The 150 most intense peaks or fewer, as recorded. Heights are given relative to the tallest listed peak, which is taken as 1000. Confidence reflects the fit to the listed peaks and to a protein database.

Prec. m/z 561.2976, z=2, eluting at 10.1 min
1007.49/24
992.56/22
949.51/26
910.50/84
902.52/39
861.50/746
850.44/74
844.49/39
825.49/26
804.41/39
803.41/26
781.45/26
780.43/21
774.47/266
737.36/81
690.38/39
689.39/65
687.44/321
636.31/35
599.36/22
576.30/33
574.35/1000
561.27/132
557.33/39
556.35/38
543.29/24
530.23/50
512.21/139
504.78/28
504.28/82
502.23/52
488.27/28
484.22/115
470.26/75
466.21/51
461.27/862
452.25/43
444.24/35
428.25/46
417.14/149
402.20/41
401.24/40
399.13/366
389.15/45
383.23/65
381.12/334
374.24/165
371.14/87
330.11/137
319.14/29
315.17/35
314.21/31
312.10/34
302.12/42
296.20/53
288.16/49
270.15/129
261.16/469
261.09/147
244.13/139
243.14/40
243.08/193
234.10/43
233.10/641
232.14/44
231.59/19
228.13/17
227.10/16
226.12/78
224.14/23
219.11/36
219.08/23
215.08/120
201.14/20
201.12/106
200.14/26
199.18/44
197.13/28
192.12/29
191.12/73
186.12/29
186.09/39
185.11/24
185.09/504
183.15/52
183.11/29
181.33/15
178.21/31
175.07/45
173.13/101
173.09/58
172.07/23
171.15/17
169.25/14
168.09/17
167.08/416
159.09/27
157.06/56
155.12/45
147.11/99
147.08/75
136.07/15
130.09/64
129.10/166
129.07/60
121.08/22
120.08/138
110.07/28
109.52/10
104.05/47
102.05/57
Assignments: 102.05 a1 | 104.05 imm. M | 129.10 y1-H2O | 130.09 y1-NH3 | 147.08 int(SS-CO) | 147.11 y1 | 157.06 int(SS-H2O) | 173.13 int(SI-CO) | 175.07 int(SS) | 183.11 int(SI-H2O) | 200.14 int(LN-CO) | 201.12 int(SI) | 219.08 int(MS) | 228.13 int(LN) | 233.10 a2 | 234.10 a2+i | 243.08 b2-H2O | 243.14 y2-H2O | 244.13 y2-NH3 | 261.09 b2 | 261.16 y2 | 270.15 int(SSI-H2O) | 288.16 int(SSI) | 296.20 int(SII-H2O) | 314.21 int(SII) | 315.17 int(SLN) | 330.11 b3-H2O | 374.24 y3 | 401.24 int(SSII) | 417.14 b4-H2O | 428.25 int(ISLN) | 444.24 y4-NH3 | 461.27 y4 | 530.23 b5-H2O | 556.35 y5-H2O | 557.33 y5-NH3 | 574.35 y5 | 687.44 y6 | 774.47 y7 | 861.50 y8
Possible identities:
#1 EMSSIISLNK (almost certain)
Elemental formula: C47H84N12O17S
Share of listed intensity explained: 59%
Cleavages seen: 8 of 9
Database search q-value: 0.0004
Observed mass: 1120.581 Da
Order not fixed by the main ion series: E1-M2

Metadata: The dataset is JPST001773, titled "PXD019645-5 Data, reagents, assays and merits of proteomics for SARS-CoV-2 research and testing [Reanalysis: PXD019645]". Peptides were generated by digestion with trypsin. Tandem mass spectra were obtained on Orbitrap Fusion Lumos.